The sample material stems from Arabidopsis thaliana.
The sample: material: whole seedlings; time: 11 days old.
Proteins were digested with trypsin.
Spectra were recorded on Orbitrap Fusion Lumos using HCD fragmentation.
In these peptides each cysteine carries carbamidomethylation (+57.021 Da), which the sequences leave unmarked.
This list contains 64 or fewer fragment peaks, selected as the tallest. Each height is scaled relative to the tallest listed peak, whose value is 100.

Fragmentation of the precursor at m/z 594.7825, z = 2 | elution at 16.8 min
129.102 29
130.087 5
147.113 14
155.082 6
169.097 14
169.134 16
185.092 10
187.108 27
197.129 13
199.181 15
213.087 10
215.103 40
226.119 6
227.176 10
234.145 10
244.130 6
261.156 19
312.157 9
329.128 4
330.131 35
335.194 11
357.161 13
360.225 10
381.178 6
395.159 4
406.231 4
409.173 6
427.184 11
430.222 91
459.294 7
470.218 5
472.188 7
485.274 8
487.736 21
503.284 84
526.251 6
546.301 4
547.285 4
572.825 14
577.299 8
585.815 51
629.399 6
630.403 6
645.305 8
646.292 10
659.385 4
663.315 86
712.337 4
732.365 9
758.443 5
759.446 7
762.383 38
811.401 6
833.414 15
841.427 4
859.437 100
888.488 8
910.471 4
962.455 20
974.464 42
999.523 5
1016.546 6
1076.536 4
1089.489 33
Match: VDDPVCPATSK
Estimated confidence: 0.99
Could also be: nothing close
Chemical formula: C49H81N13O19S
Calculated monoisotopic mass: 1187.5492 Da
Bonds covered: 10 of 10
Cleavage: one end was not made by the enzyme
Order not fixed by the main ion series: none
Assigned peaks:
y1-18 129.102
y1-17 130.087
y1 147.113
int(PA) 169.097
int(PV-28) 169.134
int(DP-28) 185.092
a2 187.108
int(PV) 197.129
int(DP) 213.087
b2 215.103
y2 234.145
int(DPV) 312.157
int(CPA) 329.128
b3 330.131
y3 335.194
int(PVC) 357.161
y4 406.231
b4-18 409.173
b4 427.184
y8^2 430.222
int(DPVC) 472.188
y5-18 485.274
y9^2 487.736
y5 503.284
b5 526.251
y6-18 645.305
y6-17 646.292
y6 663.315
y7 762.383
y8-18 841.427
y8 859.437
y9 974.464
y10 1089.489